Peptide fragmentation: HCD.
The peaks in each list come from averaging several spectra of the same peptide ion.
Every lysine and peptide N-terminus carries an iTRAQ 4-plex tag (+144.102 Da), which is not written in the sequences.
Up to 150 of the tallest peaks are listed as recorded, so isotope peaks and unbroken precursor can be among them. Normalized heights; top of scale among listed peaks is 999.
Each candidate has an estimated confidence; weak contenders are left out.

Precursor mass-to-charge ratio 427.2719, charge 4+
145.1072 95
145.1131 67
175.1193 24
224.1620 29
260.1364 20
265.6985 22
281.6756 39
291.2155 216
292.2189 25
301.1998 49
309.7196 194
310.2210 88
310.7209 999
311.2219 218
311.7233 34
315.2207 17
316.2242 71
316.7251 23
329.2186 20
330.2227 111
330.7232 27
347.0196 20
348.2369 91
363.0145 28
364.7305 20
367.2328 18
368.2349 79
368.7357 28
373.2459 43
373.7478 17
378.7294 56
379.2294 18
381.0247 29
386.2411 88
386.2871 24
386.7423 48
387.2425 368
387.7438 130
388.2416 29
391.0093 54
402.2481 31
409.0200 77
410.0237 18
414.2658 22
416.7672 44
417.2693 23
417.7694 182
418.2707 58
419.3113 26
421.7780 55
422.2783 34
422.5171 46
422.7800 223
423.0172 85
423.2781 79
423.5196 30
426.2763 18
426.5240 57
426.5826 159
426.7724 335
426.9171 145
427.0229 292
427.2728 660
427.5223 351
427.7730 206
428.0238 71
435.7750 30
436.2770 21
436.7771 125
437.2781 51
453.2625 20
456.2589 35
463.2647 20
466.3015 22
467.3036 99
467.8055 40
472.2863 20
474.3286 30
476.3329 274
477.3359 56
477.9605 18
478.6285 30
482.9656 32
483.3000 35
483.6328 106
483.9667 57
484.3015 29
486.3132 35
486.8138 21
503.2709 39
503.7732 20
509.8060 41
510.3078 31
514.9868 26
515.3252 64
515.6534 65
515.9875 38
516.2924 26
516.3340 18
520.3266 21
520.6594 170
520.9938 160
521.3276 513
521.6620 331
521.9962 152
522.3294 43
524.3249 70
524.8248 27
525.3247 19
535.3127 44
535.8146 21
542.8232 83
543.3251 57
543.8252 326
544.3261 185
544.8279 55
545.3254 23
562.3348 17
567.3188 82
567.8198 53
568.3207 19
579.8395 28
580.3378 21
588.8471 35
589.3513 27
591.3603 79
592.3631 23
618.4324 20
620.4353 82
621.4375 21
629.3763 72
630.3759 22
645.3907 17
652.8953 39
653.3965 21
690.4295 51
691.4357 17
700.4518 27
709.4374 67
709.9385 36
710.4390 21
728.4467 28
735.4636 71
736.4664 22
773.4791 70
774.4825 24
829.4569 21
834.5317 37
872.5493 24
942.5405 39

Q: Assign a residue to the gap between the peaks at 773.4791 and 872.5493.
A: Peak-to-peak difference 99.0702; matches valine (V), residue mass 99.0684.

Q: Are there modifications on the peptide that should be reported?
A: No reportable modification.

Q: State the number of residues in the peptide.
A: Residues: 10.

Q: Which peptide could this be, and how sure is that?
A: LKENVVDGKK
Conf.: 99%

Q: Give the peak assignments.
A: 291.2155 [y1 +K], 620.4353 [y3 +GK], 310.7209 [y3(2+)], 735.4636 [y4 +D], 368.2349 [y4(2+)], 834.5317 [y5 +V], 417.7694 [y5(2+)], 467.3036 [y6(2+) +V], 524.3249 [y7(2+) +N], 588.8471 [y8(2+) +E], 483.6328 [y9(3+) +K], 265.6985 [b2(2+) +LK], 330.2227 [b3(2+) +E], 773.4791 [b4 +N], 387.2425 [b4(2+)], 872.5493 [b5 +V], 436.7771 [b5(2+)], 486.3132 [b6(2+) +V], 543.8252 [b7(2+) +D], 515.3252 [y7-H2O(2+)], 579.8395 [y8-H2O(2+)], 378.7294 [b4-NH3(2+)], 535.3127 [b7-NH3(2+)], 423.0172 [prec-NH3(4+)], 427.2728 [prec(4+)], 402.2481 [int. KE], 516.2924 [int. KEN], 544.3261 [int. VDGK], 145.1072 [intact tag], 292.2189 [y1+i], 311.2219 [y3(2+)+i], 311.7233 [y3(2+)+2i], 330.7232 [b3(2+)+i], 368.7357 [y4(2+)+i], 379.2294 [b4-NH3(2+)+i], 387.7438 [b4(2+)+i], 388.2416 [b4(2+)+2i], 418.2707 [y5(2+)+i], 427.5223 [prec(4+)+i], 427.7730 [prec(4+)+2i], 428.0238 [prec(4+)+3i], 437.2781 [b5(2+)+i], 467.8055 [y6(2+)+i], 483.9667 [y9(3+)+i], 484.3015 [y9(3+)+2i], 486.8138 [b6(2+)+i], 524.8248 [y7(2+)+i], 525.3247 [y7(2+)+2i], 535.8146 [b7-NH3(2+)+i], 545.3254 [int. VDGK+i], 580.3378 [y8-H2O(2+)+i], 589.3513 [y8(2+)+i], 621.4375 [y3+i], 736.4664 [y4+i], 774.4825 [b4+i]

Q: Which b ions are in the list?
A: b2, b3, b4, b5, b6 and b7.

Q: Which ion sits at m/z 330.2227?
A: m/z 330.2227 represents b3(2+), namely the first 3 residues (LKE), charge 2+.

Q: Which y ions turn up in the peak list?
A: y1, y3, y4, y5, y6, y7, y8 and y9.